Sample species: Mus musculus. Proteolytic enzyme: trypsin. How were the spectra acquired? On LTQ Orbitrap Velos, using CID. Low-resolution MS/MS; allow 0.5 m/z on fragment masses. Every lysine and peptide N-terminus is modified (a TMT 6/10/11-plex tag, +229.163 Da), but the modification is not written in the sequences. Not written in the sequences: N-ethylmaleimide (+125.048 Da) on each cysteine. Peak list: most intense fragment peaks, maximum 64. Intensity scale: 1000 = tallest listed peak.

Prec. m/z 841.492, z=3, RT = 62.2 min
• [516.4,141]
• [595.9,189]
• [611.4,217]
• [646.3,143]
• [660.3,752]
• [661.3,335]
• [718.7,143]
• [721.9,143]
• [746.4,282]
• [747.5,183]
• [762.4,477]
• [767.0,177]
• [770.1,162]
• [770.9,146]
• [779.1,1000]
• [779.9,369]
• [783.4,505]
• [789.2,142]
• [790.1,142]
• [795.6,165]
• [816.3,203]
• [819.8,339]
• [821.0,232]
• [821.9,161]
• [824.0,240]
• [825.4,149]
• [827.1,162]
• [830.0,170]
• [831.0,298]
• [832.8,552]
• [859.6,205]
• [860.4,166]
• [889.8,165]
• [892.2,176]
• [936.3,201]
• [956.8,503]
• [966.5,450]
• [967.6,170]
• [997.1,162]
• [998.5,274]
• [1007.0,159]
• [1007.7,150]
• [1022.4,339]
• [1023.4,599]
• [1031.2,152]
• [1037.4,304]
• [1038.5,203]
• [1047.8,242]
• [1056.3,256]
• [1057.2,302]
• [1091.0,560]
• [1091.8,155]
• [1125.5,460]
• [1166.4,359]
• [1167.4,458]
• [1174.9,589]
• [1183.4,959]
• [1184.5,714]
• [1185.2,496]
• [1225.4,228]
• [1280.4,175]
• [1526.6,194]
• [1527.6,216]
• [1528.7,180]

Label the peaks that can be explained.
779.1 is b10++ | 1174.9 is b17++ | 1091.0 is y17++ | 832.8 is y12++ | 956.8 is b13++ | 1125.5 is b16++ | 966.5 is y8 | 746.4 is b5 | 1047.8 is b15-H2O++ | 611.4 is y5 | 859.6 is b6 | 892.2 is b12++ | 967.6 is y8 isotope | 770.1 is b10-H2O++ | 1007.0 is b14++

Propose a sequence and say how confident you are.
LGMSQIPQKDLLETVHVR - very strong

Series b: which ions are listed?
b5, b6, b10, b12, b13, b14, b16 and b17.

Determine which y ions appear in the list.
y5, y8, y12 and y17.